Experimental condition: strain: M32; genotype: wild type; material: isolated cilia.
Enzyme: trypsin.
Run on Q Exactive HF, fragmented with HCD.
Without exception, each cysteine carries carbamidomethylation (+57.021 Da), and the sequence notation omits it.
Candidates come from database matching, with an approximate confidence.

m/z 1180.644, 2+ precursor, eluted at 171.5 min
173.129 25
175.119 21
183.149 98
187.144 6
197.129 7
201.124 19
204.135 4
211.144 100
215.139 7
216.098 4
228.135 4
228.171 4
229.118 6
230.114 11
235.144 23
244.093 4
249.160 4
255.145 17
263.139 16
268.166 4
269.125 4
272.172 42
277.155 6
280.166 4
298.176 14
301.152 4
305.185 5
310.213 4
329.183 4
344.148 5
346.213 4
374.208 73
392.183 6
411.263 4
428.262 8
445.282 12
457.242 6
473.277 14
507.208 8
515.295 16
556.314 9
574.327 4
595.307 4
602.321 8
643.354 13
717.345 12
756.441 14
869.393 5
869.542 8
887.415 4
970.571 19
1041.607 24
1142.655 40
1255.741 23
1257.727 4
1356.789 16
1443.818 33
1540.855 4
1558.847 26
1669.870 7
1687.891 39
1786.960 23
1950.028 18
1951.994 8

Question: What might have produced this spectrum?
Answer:
1) TVPIYVEDSTLTATLLQSGVPR	high

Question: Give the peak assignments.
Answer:
ion	m/z
PI internal	211.144
PI-CO internal	183.149
PIY internal	374.208
y2	272.172
y11	1142.655
y16	1687.891
y14	1443.818
y15	1558.847
a2	173.129
y10	1041.607
y12	1255.741
y17	1786.960
YV-CO internal	235.144
y1	175.119
y9	970.571
b2	201.124
y18	1950.028
y2-NH3	255.145
y13	1356.789
YV internal	263.139
y5	515.295
y7	756.441
VPIY internal	473.277
b3	298.176
y6	643.354
PIYVED internal	717.345
b5-H2O	556.314
y4	428.262
PIYVE internal	602.321
YVED internal	507.208
y16-H2O	1669.870
TL internal	215.139
VP internal	197.129
TL-CO internal	187.144
VE internal	229.118
YVE internal	392.183
IY internal	277.155
VED internal	344.148
b5	574.327
IY-CO internal	249.160
b3-H2O	280.166
b4	411.263
LQS internal	329.183
VPI internal	310.213
QS internal	216.098

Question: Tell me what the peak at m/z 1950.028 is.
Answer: It is y18 at m/z 1950.028: the last 18 residues (YVEDSTLTATLLQSGVPR), charge 1+.

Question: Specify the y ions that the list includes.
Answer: y1, y2, y4, y5, y6, y7, y9, y10, y11, y12, y13, y14, y15, y16, y17 and y18.

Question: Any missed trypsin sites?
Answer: No site was missed.

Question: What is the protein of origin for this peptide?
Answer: Tyrosine-protein kinase ephrin type A/B receptor-like domain-containing protein (CHLRE_16g650600v5, A8J9H7), residues 146 to 167.